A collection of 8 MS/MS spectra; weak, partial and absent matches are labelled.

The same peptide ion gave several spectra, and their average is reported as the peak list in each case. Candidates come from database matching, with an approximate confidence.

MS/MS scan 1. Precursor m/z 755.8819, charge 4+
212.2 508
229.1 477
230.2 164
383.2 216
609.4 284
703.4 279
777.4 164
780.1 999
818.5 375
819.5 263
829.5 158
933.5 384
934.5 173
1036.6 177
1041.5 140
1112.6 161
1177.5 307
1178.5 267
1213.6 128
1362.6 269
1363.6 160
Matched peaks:
- y6, 703.4
- y7, 818.5
- y8, 933.5
- y10, 1177.5
- y12, 1362.6
- y14^2, 780.1
- y15^2, 829.5
- b2, 229.1
- b6-H2O, 609.4
- y10 iso1, 1178.5
Top hit: DIALTIPNLPADEVPVGKDEN[Deamidated]DNVEVSR 70% / DIALTIPNLPADEVPVGKDENDN[Deamidated]VEVSR 15%
Same sequence; the site is what is uncertain.
From protein: Serine--tRNA ligase (serS, P0A8L1)

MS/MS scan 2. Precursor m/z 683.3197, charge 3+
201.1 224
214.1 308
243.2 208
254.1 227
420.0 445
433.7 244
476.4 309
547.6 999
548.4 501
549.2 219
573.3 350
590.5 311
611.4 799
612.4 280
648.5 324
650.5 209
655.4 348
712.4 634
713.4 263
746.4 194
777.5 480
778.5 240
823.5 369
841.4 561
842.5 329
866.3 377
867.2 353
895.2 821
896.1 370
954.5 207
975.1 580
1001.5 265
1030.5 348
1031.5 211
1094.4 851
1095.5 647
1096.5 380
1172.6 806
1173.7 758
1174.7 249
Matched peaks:
- y5, 611.4
- y6, 712.4
- y7, 841.4
- y8, 954.5
- b7, 866.3
- b7^2, 433.7
- b9, 1094.4
- y5 iso1, 612.4
- y6 iso1, 713.4
- y7 iso1, 842.5
- b9 iso1, 1095.5
Top hit: FM[Oxidation]DDHGFLDIETPM[Oxidation]L[Label:13C(6)]TK 90%
Mods: oxidation on M2, oxidation on M14 and a heavy SILAC label on L15; Explained intensity: 31%; From protein: Aspartate--tRNA ligase (aspS, P21889)

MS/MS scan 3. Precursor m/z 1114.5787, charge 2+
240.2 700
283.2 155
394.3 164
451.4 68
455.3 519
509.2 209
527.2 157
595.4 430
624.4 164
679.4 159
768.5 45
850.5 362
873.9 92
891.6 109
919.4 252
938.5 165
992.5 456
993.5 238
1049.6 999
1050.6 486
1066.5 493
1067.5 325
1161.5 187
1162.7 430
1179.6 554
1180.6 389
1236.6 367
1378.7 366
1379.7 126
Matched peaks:
- y5, 595.4
- y9, 992.5
- y10, 1049.6
- y11, 1162.7
- y13, 1378.7
- b8, 850.5
- b10, 1066.5
- b11, 1179.6
- b12, 1236.6
- b18^2, 938.5
- b9-H2O, 919.4
- b11-H2O, 1161.5
- y9 iso1, 993.5
- y10 iso1, 1050.6
- b10 iso1, 1067.5
- b11 iso1, 1180.6
- y13 iso1, 1379.7
Top hit: ISHGQVDLSELGPNADELL[Label:13C(6)]SK 90%
Mods: a heavy SILAC label on L19; Explained intensity: 72%; From protein: Glutamine--fructose-6-phosphate aminotransferase [isomerizing] (glmS, P17169)

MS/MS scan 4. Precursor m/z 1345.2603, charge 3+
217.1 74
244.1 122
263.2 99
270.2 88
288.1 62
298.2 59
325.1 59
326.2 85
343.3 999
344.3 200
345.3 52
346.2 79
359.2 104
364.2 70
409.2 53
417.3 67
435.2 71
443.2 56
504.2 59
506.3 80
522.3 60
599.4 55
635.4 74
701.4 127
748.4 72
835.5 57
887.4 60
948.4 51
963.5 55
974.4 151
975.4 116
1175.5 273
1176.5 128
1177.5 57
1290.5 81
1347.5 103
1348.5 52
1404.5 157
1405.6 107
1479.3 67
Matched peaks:
- y3, 343.3
- y7, 701.4
- y9, 887.4
- y10, 974.4
- y12, 1175.5
- y13, 1290.5
- y14, 1347.5
- y15, 1404.5
- b2, 263.2
- b3, 364.2
- b4, 435.2
- b5, 506.3
- y3-NH3, 326.2
- b3-H2O, 346.2
- b4-H2O, 417.3
- y10 iso1, 975.4
- y12 iso1, 1176.5
- y14 iso1, 1348.5
- y15 iso1, 1405.6
Top hit: FDTAAMSIGALSPEAHEALAEAMN[Deamidated]SIGGN[Deamidated]SNSGEGGEDPAR 50% / FDTAAMSIGALSPEAHEALAEAMN[Deamidated]SIGGNSN[Deamidated]SGEGGEDPAR 30% / FDTAAMSIGALSPEAHEALAEAMNSIGGN[Deamidated]SN[Deamidated]SGEGGEDPAR 5%
Same sequence; the site is what is uncertain.
From protein: Glutamate synthase [NADPH] large chain (gltB, P09831)

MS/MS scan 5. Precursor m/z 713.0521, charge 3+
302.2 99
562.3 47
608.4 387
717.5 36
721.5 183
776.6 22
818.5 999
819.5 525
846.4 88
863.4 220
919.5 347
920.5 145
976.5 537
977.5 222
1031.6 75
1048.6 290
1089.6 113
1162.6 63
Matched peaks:
- y5, 608.4
- y6, 721.5
- y7, 818.5
- y8, 919.5
- y9, 1048.6
- b8, 776.6
- b9, 863.4
- b10, 976.5
- b11, 1089.6
- b9-NH3, 846.4
- y7 iso1, 819.5
- y8 iso1, 920.5
- b10 iso1, 977.5
Top hit: GL[Label:13C(6)]MAKPDGSIIETPITANFR 90%
Mods: a heavy SILAC label on L2; Explained intensity: 93%; From protein: DNA-directed RNA polymerase subunit beta' (rpoC, P0A8T7)

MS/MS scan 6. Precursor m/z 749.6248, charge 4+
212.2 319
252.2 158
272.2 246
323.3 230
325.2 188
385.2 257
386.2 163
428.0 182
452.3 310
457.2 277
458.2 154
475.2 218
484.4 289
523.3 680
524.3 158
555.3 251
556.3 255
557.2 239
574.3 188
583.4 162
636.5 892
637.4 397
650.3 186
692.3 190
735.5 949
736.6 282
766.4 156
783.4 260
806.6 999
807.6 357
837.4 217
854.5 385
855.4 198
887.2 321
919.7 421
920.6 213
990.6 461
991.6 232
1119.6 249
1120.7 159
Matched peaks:
- y9, 919.7
- y10, 990.6
- y11, 1119.6
- y18^2, 887.2
- b5, 475.2
- b6, 574.3
- y8-NH3, 783.4
- b5-H2O, 457.2
- b6-H2O, 556.3
- b18-H2O^2, 837.4
- y9 iso1, 920.6
- y10 iso1, 991.6
- y11 iso1, 1120.7
Top hit: GMNTAVGDEGGYAPNLGSNAEAL[Label:13C(6)]AVIAEAVK 60%

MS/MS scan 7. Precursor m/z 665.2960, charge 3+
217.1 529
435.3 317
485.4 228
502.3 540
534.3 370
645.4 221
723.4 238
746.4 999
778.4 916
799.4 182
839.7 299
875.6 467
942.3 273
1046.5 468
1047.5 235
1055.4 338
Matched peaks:
- y4, 502.3
- y6, 746.4
- y9, 1046.5
- y4-NH3, 485.4
- y7-H2O, 799.4
- y15-NH3^2, 839.7
- y9 iso1, 1047.5
Top hit: EIGN[Deamidated]GFSELNDAEDQAQR 45% / EIGNGFSELN[Deamidated]DAEDQAQR 10%
Same sequence; the site is what is uncertain.

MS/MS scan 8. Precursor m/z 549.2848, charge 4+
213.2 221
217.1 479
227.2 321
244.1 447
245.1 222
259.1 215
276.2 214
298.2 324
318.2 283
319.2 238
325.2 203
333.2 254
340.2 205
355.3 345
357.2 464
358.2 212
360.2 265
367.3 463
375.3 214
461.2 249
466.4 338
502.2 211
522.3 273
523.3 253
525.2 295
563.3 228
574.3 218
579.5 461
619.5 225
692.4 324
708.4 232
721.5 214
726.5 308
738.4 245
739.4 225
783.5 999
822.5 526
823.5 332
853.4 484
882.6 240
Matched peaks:
- y4, 360.2
- y7, 708.4
- b2, 227.2
- b8, 783.5
- b9-H2O, 822.5
- b9-H2O iso1, 823.5
Top hit: IITIGSVVGTMGN[Deamidated]GGQANYAAAK 85% / IITIGSVVGTMGNGGQAN[Deamidated]YAAAK 5%
Same sequence; the site is what is uncertain.
Mods: deamidation on N13; Explained intensity: 21%; From protein: 3-oxoacyl-[acyl-carrier-protein] reductase FabG (fabG, P0AEK2)

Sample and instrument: Source organism: Escherichia coli. Fragment ions were generated by HCD. Fragment m/z values are accurate only to about 0.5.